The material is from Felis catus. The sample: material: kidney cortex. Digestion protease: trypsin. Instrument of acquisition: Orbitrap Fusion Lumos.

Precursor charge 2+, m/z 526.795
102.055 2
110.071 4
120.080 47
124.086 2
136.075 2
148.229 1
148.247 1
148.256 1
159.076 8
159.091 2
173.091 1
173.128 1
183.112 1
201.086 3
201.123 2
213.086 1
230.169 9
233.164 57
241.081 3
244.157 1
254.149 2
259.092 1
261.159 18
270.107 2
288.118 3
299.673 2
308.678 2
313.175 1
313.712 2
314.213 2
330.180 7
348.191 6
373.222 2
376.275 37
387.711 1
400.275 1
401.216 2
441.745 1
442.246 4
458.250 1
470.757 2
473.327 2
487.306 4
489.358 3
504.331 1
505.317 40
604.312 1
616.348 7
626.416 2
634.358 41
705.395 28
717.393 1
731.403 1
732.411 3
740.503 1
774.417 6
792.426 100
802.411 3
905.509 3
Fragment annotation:
376.275 y1 +K(tmt)
505.317 y2 +E
634.358 y3 +E
705.395 y4 +A
348.191 b3 +YLA
487.306 y2-H2O
616.348 y3-H2O
330.180 b3-H2O
401.216 b4-H2O
102.055 imm(E)
136.075 imm(Y)
230.169 whole tag
Rank 1: YLAAEEK(tmt)
Assignment confidence: 95%
Elemental formula: C45[13C]4H78N9[15N]O15 | Monoisotopic mass: 1051.5753 Da | Organism: Felis catus